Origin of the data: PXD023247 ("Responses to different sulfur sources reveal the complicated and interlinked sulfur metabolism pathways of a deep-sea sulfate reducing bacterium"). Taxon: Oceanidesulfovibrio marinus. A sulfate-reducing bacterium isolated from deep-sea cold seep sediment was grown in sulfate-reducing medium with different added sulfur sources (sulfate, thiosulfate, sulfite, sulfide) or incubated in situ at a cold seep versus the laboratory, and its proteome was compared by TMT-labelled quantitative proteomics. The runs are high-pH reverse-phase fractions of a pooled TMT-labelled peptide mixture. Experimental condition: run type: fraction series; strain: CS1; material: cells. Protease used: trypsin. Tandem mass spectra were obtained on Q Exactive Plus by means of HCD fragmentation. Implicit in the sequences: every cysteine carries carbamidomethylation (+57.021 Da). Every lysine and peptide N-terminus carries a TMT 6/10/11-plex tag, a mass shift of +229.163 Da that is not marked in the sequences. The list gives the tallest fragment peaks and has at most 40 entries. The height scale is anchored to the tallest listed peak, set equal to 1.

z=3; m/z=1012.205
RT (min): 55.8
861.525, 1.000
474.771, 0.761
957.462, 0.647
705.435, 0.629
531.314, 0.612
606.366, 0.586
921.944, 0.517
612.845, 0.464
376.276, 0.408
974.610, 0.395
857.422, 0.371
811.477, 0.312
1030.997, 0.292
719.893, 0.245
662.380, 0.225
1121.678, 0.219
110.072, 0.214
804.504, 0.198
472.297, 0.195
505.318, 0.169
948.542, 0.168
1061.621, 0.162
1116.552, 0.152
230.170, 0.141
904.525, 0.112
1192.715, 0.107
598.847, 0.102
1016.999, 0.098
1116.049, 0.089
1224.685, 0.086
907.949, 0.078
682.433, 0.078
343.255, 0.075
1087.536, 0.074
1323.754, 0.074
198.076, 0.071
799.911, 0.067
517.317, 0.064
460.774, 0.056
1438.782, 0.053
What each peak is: 376.276 -> y_1 +K; 505.318 -> y_2 +E; 606.366 -> y_3 +T; 705.435 -> y_4 +V; 804.504 -> y_5 +V; 861.525 -> y_6 +G; 974.610 -> y_7 +L; 1121.678 -> y_8 +F; 1192.715 -> y_9 +A; 343.255 -> b_1 +L; 472.297 -> b_2 +E; 682.433 -> b_4 +PI; 811.477 -> b_5 +E; 948.542 -> b_6 +H; 474.771 -> b_6^2+; 1061.621 -> b_7 +L; 531.314 -> b_7^2+; 1224.685 -> b_8 +Y; 612.845 -> b_8^2+; 1323.754 -> b_9 +V; 662.380 -> b_9^2+; 1438.782 -> b_10 +D; 719.893 -> b_10^2+; 799.911 -> b_11^2+ +C; 857.422 -> b_12^2+ +D; 921.944 -> b_13^2+ +E; 957.462 -> b_14^2+ +A; 1030.997 -> b_15^2+ +F; 1087.536 -> b_16^2+ +L; 1116.049 -> b_17^2+ +G; 110.072 -> immonium H; 230.170 -> intact tag; 1116.552 -> b_17^2+ isotope
Likeliest peptide: LEPIEHLYVDCDEAFLGVVTEK
How sure: 99%
Competing matches: n/a
Calculated monoisotopic mass: 3033.5775 Da
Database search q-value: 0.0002
Protein: Large ribosomal subunit assembly factor BipA (typA, A0A6P1ZH34)
Position in protein: 397-418
Taxon: Oceanidesulfovibrio marinus